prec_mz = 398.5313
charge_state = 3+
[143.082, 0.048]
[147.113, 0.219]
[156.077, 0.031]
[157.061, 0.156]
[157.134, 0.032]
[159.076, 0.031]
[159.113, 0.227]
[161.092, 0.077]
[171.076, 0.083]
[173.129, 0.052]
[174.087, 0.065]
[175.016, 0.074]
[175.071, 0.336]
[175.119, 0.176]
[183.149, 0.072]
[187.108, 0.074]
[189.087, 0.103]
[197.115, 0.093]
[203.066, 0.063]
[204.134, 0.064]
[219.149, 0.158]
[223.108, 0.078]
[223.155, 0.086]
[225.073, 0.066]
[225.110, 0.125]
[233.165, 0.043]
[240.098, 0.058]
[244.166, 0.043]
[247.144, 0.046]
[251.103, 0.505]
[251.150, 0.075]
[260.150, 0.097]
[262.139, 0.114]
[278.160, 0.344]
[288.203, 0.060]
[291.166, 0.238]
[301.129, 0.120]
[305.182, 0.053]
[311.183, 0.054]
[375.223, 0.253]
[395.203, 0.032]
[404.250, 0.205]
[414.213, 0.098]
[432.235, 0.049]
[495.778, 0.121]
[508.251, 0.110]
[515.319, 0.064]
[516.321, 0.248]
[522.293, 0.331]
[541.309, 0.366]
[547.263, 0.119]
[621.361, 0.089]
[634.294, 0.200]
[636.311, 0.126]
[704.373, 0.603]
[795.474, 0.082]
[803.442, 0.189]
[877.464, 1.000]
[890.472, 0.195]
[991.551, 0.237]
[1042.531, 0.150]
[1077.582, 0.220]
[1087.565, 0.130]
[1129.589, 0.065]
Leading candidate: DSTSVYHISGK
Confidence in the match: 0.99
Molecular formula: C51H80N14O19
Calculated monoisotopic mass: 1192.5724 Da
Precursor mass error: -0.3 ppm
Bond coverage: 9 of 10
Protein's organism: Mus musculus
Residues whose order the peaks leave open: D1-S2
Peak annotations: 147.113 = y1+ +K; 204.134 = y2+ +G; 291.166 = y3+ +S; 404.250 = y4+ +I; 541.309 = y5+ +H; 704.373 = y6+ +Y; 803.442 = y7+ +V; 890.472 = y8+ +S; 203.066 = b2+ +DS; 187.108 = y2-NH3+; 175.071 = a2+; 395.203 = internal HISG; 414.213 = internal YHI

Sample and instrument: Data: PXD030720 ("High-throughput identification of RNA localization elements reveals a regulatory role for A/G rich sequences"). The sample comes from Mus musculus. Sample conditions: material: RNA pull-down eluate from differentiated neuronal cell lysate; extract: desthiobiotinylated RNA affinity purification. Proteolysis was carried out with trypsin. Spectra from Q Exactive HF. Peaks come from MaxQuant's processed lists, in which most multiply charged fragments are given as 1+.